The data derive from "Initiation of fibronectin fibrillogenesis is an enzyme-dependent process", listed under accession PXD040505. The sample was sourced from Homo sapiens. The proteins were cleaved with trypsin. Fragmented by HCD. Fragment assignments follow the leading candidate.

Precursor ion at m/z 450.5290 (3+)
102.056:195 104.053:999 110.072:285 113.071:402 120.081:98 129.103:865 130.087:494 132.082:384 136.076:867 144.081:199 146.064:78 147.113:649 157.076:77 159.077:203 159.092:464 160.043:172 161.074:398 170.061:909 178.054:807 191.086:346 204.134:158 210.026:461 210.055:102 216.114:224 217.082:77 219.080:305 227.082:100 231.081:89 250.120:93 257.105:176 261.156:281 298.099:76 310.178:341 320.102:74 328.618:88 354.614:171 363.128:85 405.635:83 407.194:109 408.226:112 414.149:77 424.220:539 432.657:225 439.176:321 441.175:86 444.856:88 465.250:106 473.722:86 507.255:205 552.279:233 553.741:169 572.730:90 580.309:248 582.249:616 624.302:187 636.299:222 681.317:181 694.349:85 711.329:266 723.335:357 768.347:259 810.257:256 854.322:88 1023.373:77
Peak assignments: 110.072 is immonium H, 129.103 is y1-H2O, 130.087 is y1-NH3, 136.076 is immonium Y, 147.113 is y1, 159.092 is immonium W, 216.114 is a1, 310.178 is y2, 328.618 is b4++, 405.635 is b6-NH3++, 407.194 is y3-NH3, 414.149 is b6++, 424.220 is y3, 444.856 is prec-NH3+++, 473.722 is y8++, 553.741 is y9++, 580.309 is y5, 694.349 is y6, 810.257 is b6-NH3, 1023.373 is b8-NH3
Peptide call: [+57.0215]-WC[+57.0215]HDNGVNYK - 35%; alternatively WC[+57.0215]H[+57.0215]DNGVNYK - 35%; alternatively WC[+57.0215]HD[+57.0215]NGVNYK - 10%
These differ only in where the modification sits.
From protein: Fibronectin (FN1, P02751)
Taxon: Homo sapiens